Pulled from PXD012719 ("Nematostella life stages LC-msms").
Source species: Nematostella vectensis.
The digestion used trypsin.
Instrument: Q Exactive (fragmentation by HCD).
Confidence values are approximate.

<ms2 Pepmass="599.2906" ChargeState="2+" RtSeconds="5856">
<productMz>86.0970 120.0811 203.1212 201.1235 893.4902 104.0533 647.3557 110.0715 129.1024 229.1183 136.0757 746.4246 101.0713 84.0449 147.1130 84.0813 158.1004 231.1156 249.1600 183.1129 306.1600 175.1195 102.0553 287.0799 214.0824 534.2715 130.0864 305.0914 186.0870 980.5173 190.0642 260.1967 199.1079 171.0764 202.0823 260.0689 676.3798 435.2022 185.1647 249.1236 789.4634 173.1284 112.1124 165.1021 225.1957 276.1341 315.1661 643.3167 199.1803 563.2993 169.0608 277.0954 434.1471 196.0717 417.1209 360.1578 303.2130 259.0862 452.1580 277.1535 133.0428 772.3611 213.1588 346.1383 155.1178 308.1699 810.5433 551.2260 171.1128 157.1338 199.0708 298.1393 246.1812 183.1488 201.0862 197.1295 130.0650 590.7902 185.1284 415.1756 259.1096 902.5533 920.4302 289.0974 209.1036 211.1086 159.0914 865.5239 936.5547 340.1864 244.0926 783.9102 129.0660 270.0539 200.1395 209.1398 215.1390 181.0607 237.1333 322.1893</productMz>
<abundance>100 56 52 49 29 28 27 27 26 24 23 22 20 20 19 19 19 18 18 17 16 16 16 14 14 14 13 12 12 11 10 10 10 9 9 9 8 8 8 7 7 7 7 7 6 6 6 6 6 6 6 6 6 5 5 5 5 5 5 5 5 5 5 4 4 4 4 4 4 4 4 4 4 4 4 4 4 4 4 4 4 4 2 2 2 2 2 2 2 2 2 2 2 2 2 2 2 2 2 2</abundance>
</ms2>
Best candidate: [Carbamidomethyl]-C[Carbamidomethyl]SFVLVEMR
Chance of being right: 90%
Alternative assignments: none close
Formula: C51H84N14O15S2
Bonds covered: 8 of 8
Stretches of unproven order: none
What each peak is:
imm(E-H2O): 84.0449
imm(L/I): 86.0970
imm(E): 102.0553
imm(M): 104.0533
imm(F): 120.0811
imm(C(cam)): 133.0428
y(1): 175.1195
a(1): 190.0642
a(2): 277.0954
b(2)-H2O: 287.0799
b(2): 305.0914
y(2): 306.1600
int VEM: 360.1578
b(3)-H2O: 434.1471
y(3): 435.2022
b(3): 452.1580
y(4): 534.2715
b(4): 551.2260
y(5): 647.3557
y(6): 746.4246
y(7): 893.4902
y(8): 980.5173